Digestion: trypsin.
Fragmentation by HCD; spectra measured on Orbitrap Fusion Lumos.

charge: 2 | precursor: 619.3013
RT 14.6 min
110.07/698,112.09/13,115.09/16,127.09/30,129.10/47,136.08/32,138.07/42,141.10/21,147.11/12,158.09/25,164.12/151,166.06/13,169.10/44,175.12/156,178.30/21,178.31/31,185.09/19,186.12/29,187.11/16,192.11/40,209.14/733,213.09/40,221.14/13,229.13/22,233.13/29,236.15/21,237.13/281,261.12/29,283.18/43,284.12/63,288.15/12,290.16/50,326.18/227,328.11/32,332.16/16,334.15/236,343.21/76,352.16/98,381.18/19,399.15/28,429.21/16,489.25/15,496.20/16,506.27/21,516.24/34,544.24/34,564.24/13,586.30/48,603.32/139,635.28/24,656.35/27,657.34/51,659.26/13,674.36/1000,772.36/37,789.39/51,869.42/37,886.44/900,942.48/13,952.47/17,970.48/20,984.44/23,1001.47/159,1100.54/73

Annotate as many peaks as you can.
imm(H) 110.07, imm(R-NH3) 112.09, imm(Y) 136.08, int AP-CO 141.10, y1-NH3 158.09, int AP 169.10, y1 175.12, int DP-CO 185.09, a2 209.14, int DP 213.09, y2-NH3 229.13, int PY-CO 233.13, b2 237.13, int PY 261.12, int PDA 284.12, y3-NH3 326.18, int DPD 328.11, int APY 332.16, b3-H2O 334.15, y3 343.21, b3 352.16, int PDAP 381.18, int DPDA 399.15, int APYP 429.21, y4-NH3 489.25, y4 506.27, int PDAPY 544.24, b5 564.24, y5-NH3 586.30, y5 603.32, b6 635.28, y6-NH3 657.34, y6 674.36, y7-NH3 772.36, y7 789.39, y8-NH3 869.42, y8 886.44, y9-NH3 984.44, y9 1001.47, y10 1100.54

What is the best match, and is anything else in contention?
1) HVDPDAPYPAR, confident, 99%

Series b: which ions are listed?
b2, b3, b5 and b6.

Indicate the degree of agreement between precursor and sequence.
The computed m/z is 619.3016; the error is therefore -0.6 ppm.